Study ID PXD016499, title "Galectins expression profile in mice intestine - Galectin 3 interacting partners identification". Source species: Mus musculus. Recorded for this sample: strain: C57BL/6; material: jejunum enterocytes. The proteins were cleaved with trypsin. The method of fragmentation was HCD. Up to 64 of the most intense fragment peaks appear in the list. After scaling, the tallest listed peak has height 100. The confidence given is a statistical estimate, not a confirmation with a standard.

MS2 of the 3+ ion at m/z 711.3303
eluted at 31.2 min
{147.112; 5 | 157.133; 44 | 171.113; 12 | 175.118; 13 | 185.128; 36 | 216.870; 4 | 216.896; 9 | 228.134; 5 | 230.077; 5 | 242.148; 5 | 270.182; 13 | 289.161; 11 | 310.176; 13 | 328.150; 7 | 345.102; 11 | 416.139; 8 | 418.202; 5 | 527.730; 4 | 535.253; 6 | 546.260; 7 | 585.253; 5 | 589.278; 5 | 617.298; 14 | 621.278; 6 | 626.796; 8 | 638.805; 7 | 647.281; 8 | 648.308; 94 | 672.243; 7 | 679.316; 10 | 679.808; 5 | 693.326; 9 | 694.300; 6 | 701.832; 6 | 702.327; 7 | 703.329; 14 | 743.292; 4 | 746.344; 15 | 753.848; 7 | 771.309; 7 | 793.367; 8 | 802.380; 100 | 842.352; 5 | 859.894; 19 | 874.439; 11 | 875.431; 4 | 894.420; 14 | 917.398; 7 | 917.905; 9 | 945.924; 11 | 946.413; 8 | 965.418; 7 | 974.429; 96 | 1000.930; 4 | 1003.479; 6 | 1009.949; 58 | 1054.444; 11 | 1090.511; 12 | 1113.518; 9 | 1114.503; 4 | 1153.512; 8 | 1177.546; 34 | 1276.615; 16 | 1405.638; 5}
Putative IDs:
1. IAGGDDPTEVSSEKEAQENR: 99%
Mods: none
Monoisotopic mass: 2130.9665 Da
Backbone bonds with an ion: 19 of 19
Taxon: Mus musculus
Measured neutral mass: 2130.969 Da
Order not fixed by the main ion series: none
Explained peaks: 157.133 is a2, 175.118 is y1, 185.128 is b2, 230.077 is GGD internal, 242.148 is b3, 289.161 is y2, 328.150 is PTE internal, 345.102 is GGDD internal, 418.202 is y3, 546.260 is y4, 589.278 is y10^2, 617.298 is y5, 638.805 is y11^2, 703.329 is y12^2, 746.344 is y6, 753.848 is y13^2, 793.367 is y14-H2O^2, 802.380 is y14^2, 859.894 is y15^2, 874.439 is y7, 917.398 is y16^2, 917.905 is y16^2 13C, 945.924 is y17^2, 965.418 is y18-H2O^2, 974.429 is y18^2, 1000.930 is y19-H2O^2, 1003.479 is y8, 1009.949 is y19^2, 1090.511 is y9, 1177.546 is y10, 1276.615 is y11, 1405.638 is y12
Probable co-eluting peptide: AVVVC[+57.0215]PKDEDYK [z=2] - 147.112 is y1, 171.113 is b2, 270.182 is b3, 310.176 is y2, 894.420 is y7, 1054.444 is y8, 1113.518 is b10, 1153.512 is y9